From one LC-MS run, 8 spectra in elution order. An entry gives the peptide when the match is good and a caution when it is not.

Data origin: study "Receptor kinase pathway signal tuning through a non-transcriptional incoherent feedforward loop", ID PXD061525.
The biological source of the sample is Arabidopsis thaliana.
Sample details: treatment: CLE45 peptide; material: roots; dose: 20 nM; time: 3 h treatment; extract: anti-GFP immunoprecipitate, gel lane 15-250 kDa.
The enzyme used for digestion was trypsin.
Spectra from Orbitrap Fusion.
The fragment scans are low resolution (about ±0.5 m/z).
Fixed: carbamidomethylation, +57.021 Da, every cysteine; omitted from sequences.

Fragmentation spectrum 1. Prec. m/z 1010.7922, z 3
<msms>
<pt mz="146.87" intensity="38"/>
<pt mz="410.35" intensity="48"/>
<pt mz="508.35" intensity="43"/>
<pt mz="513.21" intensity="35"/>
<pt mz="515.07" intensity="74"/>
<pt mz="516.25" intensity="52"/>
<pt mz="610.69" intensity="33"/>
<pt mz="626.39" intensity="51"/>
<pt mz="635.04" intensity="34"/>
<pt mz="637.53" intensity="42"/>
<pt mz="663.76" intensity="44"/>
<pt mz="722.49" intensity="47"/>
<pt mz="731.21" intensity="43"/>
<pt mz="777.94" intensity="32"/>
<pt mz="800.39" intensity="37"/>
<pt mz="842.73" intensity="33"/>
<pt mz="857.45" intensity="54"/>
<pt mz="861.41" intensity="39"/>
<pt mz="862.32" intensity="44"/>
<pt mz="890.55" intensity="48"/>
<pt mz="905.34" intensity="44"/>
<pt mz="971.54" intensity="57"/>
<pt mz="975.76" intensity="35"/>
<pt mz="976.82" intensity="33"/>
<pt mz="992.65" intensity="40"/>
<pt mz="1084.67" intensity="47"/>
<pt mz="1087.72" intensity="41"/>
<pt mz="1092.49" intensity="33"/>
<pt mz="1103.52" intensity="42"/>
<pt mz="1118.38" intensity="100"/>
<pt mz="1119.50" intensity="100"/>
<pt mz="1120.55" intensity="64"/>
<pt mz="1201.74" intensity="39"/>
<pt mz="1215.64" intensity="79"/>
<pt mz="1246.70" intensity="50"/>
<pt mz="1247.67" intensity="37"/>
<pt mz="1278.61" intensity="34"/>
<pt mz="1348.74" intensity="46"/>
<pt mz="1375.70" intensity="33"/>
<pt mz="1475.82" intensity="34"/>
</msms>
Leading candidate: GFGFVTM(+15.99)STAAEVEAAAQQFNGYEFEGR
Match confidence: very likely
Close rivals: none found
Modified residues: oxidation on M7; Theoretical neutral mass: 3029.3502 Da; Precursor mass error: +1.5 ppm; Share of listed intensity explained: 26%; Order not shown by the fragments: G1-E12, V13-E14, A15-Q18, Q19-F20, E24-R28
Annotated peaks:
m/z 508.35: y4+ or b5+
m/z 637.53: y5+
m/z 722.49: b14++
m/z 800.39: y6+
m/z 857.45: y7+
m/z 971.54: y8+
m/z 1087.72: b21++
m/z 1215.64: b12+
m/z 1246.70: y10+
m/z 1247.67: y10+ iso1

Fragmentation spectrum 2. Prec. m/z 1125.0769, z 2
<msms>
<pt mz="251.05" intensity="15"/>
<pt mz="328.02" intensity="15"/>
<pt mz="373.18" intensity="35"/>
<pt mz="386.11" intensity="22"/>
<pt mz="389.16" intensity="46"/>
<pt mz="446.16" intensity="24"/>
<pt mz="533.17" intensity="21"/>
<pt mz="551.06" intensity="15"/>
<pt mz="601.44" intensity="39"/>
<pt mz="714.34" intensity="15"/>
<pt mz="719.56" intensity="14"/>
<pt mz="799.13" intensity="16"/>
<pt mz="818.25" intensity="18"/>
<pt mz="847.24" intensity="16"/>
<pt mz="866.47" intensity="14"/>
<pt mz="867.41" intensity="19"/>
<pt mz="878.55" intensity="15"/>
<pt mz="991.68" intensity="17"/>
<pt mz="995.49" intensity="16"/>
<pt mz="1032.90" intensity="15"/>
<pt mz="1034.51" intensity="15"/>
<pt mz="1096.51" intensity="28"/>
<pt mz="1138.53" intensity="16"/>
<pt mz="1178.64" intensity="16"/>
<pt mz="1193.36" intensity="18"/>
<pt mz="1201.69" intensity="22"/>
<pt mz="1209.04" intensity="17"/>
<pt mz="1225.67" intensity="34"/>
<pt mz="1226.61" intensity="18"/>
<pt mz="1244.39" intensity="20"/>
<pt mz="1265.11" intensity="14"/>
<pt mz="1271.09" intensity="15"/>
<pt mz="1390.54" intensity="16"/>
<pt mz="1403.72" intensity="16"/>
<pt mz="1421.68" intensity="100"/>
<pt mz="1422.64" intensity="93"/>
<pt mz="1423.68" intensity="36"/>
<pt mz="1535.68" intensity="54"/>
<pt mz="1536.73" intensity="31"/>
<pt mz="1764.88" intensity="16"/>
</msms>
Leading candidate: LVCIDINPVETETFAASLTR
Match confidence: very likely
Close rivals: none found
Modified residues: only the fixed ones; Theoretical neutral mass: 2248.1409 Da; Precursor mass error: -0.7 ppm; Share of listed intensity explained: 54%; Order not shown by the fragments: L1-C3, I4-D5, P8-V9, T13-S17, L18-R20
Annotated peaks:
m/z 373.18: b3+
m/z 389.16: y3+
m/z 601.44: b5+
m/z 714.34: b6+
m/z 866.47: y8+
m/z 995.49: y9+
m/z 1096.51: y10+
m/z 1225.67: y11+
m/z 1226.61: y11+ iso1
m/z 1403.72: y13-H2O+
m/z 1421.68: y13+
m/z 1422.64: y13+ iso1
m/z 1535.68: y14+
m/z 1536.73: y14+ iso1

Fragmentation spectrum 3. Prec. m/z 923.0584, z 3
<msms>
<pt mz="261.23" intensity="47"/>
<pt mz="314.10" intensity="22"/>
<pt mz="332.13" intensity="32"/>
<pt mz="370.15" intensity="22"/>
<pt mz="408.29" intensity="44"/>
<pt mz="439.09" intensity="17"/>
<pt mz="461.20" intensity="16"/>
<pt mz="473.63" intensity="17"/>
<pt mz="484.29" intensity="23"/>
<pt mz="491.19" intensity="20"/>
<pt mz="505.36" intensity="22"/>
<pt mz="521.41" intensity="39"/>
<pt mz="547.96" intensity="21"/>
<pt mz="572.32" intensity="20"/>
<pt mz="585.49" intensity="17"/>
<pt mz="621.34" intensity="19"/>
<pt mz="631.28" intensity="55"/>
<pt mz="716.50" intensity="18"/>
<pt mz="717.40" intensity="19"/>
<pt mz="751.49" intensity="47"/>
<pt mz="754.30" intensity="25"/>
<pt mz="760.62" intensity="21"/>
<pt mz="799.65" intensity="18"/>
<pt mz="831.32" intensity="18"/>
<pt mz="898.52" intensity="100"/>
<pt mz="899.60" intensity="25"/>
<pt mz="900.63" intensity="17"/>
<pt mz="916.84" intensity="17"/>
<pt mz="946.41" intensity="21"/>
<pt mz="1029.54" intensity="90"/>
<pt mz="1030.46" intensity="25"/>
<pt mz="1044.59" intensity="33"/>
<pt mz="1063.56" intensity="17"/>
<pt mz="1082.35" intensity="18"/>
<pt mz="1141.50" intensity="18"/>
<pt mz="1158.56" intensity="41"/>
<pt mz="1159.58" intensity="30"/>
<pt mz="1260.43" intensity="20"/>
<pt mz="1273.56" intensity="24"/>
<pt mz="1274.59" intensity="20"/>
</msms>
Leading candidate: EAEDGFLSNVSEDTDEMFDDLFNK
Match confidence: very likely
Close rivals: none found
Modified residues: none; Theoretical neutral mass: 2766.1491 Da; Precursor mass error: +1.6 ppm; Share of listed intensity explained: 59%; Order not shown by the fragments: E1-T14, N23-K24
Annotated peaks:
m/z 261.23: y2+
m/z 408.29: y3+
m/z 484.29: b5-H2O+
m/z 521.41: y4+
m/z 621.34: a6+
m/z 751.49: y6+
m/z 831.32: b8-H2O+
m/z 898.52: y7+
m/z 899.60: y7+ iso1
m/z 946.41: b9-NH3+
m/z 1029.54: y8+
m/z 1030.46: y8+ iso1
m/z 1044.59: b10-H2O+
m/z 1141.50: y9-NH3+
m/z 1158.56: y9+
m/z 1159.58: y9+ iso1
m/z 1273.56: y10+
m/z 1274.59: y10+ iso1

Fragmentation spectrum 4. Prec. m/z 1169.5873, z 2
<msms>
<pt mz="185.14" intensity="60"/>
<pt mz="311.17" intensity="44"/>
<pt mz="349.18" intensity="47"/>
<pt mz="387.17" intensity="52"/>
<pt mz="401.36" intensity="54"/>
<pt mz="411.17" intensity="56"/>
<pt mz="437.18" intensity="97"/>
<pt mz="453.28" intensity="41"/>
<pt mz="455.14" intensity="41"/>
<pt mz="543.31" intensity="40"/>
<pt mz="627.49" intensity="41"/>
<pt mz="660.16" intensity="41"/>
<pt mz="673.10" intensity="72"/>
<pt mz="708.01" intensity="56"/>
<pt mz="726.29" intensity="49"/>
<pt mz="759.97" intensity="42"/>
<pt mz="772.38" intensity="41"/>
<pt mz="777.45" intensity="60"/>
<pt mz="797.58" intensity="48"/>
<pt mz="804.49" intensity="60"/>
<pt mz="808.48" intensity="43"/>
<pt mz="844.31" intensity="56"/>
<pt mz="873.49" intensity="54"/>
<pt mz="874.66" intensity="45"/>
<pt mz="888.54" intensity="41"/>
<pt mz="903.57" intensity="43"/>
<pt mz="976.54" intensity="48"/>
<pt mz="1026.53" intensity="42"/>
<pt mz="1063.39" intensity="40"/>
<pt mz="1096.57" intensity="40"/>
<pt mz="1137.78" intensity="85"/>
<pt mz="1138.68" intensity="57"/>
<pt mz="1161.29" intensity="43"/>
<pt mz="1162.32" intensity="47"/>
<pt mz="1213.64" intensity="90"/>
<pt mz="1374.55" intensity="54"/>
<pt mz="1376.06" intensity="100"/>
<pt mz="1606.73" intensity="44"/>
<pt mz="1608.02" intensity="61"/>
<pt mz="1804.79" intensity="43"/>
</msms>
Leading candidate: ALMAM(+15.99)PTPDFSLCLFLIPER
Match confidence: very likely
Close rivals: none found
Modified residues: oxidation on M5; Theoretical neutral mass: 2337.1571 Da; Precursor mass error: +1.3 ppm; Share of listed intensity explained: 16%; Order not shown by the fragments: A1-L2, M3-A4, P6-T7, P8-F15, P18-R20
Annotated peaks:
m/z 185.14: b2+
m/z 387.17: b4+
m/z 401.36: y3+
m/z 627.49: y5+
m/z 976.54: y16++
m/z 1606.73: y13+
m/z 1804.79: y15+

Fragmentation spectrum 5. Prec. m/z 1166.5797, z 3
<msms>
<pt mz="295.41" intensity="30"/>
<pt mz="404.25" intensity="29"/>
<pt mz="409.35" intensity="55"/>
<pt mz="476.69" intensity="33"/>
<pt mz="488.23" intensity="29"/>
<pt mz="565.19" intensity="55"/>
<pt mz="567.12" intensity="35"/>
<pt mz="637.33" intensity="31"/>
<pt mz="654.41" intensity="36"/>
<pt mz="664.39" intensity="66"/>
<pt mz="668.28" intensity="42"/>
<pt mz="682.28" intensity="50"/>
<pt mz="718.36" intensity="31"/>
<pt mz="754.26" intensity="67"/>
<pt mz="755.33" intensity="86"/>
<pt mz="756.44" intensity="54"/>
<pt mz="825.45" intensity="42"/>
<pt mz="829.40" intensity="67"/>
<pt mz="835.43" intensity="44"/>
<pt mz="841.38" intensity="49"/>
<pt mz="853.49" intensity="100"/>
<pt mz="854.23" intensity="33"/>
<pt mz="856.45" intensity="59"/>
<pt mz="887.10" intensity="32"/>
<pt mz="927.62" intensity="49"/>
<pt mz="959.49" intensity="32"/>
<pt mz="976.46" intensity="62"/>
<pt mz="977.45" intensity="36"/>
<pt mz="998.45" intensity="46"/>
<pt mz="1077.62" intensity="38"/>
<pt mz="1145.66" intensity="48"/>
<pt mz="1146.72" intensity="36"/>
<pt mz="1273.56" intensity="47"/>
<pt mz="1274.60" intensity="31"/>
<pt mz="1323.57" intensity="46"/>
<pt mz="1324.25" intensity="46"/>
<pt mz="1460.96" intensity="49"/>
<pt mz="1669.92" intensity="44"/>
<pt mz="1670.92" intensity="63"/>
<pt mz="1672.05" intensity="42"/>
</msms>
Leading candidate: SGSM(+15.99)EFVVPPVDSSVFFPISVQFAATSTYSGLK
Match confidence: very likely
Close rivals: none found
Modified residues: oxidation on M4; Theoretical neutral mass: 3496.7112 Da; Precursor mass error: +1.7 ppm; Share of listed intensity explained: 49%; Order not shown by the fragments: S1-V7, P9-F16, P18-V21, S30-K33
Annotated peaks:
m/z 404.25: y4+
m/z 567.12: y5+
m/z 637.33: y12++ or b6-H2O+
m/z 668.28: y6+
m/z 754.26: b7+
m/z 755.33: y7+
m/z 756.44: y7+ iso1
m/z 835.43: y16++
m/z 841.38: b16++
m/z 853.49: b8+
m/z 856.45: y8+
m/z 927.62: y9+
m/z 998.45: y10+
m/z 1145.66: y11+
m/z 1146.72: y11+ iso1
m/z 1273.56: y12+
m/z 1323.57: y25++
m/z 1669.92: y16+

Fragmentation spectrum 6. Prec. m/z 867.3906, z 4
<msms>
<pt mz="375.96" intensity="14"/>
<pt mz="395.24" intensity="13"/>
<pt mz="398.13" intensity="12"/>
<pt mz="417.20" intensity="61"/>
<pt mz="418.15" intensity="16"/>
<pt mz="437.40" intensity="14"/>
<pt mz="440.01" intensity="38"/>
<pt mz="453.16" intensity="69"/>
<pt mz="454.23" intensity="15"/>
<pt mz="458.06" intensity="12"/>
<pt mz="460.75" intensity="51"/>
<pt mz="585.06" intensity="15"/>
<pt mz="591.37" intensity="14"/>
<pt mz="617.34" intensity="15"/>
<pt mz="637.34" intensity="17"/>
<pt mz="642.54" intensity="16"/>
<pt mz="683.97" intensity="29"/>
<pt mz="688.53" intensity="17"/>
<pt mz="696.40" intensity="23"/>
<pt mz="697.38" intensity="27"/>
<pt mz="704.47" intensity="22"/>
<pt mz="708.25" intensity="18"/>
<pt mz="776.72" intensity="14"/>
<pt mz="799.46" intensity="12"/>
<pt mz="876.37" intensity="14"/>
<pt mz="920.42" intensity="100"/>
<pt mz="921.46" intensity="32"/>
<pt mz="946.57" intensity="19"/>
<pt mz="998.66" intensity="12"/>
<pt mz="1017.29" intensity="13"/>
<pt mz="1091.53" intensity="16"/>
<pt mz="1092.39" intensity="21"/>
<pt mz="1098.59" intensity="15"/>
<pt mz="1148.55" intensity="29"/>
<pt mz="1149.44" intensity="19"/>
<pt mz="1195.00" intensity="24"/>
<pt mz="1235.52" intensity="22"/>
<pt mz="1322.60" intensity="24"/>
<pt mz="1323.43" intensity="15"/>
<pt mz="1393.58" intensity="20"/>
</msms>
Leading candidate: SDPSAVFDFSAFAIDEGFGLASSGGNPDEDAAFR
Match confidence: very likely
Close rivals: none found
Modified residues: none; Theoretical neutral mass: 3465.5273 Da; Precursor mass error: +1.7 ppm; Share of listed intensity explained: 44%; Order not shown by the fragments: S1-A5, V6-F7, D8-F12, A13-L20, G25-N26, P27-D28, E29-R34
Annotated peaks:
m/z 458.06: b5+
m/z 460.75: y8++
m/z 697.38: y14++
m/z 704.47: b7+
m/z 708.25: y6+
m/z 920.42: y8+
m/z 921.46: y8+ iso1
m/z 1091.53: y10+
m/z 1098.59: y22++
m/z 1148.55: y11+
m/z 1149.44: y11+ iso1
m/z 1235.52: y12+
m/z 1322.60: y13+
m/z 1323.43: y13+ iso1
m/z 1393.58: y14+

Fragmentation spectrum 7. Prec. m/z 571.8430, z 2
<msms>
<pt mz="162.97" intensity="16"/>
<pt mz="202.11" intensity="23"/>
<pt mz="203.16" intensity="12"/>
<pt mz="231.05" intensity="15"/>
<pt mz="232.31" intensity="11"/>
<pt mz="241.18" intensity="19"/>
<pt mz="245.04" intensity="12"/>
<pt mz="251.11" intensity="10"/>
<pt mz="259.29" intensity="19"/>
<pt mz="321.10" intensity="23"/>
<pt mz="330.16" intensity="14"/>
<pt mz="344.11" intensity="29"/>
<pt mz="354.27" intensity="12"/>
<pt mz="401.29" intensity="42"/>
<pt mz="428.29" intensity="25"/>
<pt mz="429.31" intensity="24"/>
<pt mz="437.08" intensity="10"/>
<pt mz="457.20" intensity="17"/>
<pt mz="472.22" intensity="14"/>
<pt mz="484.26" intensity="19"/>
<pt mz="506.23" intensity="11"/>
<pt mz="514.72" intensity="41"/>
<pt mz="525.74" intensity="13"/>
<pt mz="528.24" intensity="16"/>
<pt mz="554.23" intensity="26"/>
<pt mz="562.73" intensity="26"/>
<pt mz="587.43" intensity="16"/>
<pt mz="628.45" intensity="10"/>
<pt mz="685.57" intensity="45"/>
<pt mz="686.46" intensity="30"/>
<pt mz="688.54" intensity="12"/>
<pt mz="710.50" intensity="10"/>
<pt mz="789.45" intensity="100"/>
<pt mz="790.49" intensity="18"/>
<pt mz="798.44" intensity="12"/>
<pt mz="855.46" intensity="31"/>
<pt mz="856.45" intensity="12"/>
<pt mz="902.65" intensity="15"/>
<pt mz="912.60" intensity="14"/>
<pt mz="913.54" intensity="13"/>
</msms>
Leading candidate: ETLIVAVELR
Match confidence: very likely
Close rivals: none found
Modified residues: none; Theoretical neutral mass: 1141.6707 Da; Precursor mass error: +0.7 ppm; Share of listed intensity explained: 19%; Order not shown by the fragments: E1-T2, A6-E8, L9-R10
Annotated peaks:
m/z 231.05: b2+
m/z 344.11: b3+
m/z 457.20: b4+
m/z 562.73: parent-H2O++
m/z 587.43: y5+
m/z 855.46: b8+
m/z 856.45: b8+ iso1
m/z 912.60: y8+

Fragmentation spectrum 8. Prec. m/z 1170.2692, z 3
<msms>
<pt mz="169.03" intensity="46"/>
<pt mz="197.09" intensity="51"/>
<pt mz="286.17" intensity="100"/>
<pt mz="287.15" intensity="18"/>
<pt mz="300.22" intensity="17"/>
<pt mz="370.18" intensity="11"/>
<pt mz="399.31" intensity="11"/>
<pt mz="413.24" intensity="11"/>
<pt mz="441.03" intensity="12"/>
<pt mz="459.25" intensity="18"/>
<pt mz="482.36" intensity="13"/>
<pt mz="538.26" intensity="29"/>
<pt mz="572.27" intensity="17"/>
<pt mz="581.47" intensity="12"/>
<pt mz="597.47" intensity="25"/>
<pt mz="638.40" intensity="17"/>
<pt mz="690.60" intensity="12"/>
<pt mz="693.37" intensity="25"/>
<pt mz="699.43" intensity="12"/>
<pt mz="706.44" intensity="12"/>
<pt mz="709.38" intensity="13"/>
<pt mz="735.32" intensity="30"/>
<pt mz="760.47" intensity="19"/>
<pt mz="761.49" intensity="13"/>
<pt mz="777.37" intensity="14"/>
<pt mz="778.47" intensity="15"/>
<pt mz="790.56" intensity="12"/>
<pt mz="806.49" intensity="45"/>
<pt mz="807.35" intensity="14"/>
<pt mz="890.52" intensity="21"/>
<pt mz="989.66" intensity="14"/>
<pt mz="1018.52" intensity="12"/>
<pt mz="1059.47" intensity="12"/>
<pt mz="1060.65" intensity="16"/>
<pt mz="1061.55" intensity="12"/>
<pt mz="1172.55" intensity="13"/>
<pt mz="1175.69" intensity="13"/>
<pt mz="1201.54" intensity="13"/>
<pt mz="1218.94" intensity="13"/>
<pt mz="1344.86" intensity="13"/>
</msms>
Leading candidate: EEEAIYAPAQVAAPAALVADAPLTAVDYPAMIPVA
Match confidence: toss-up
Close rivals: none found
Annotated peaks:
m/z 286.17: y3+
m/z 370.18: b3-H2O+
m/z 399.31: y4+
m/z 459.25: b4+
m/z 572.27: b5+
m/z 735.32: b6+
m/z 806.49: b7+
m/z 807.35: b7+ iso1
m/z 1201.54: b11+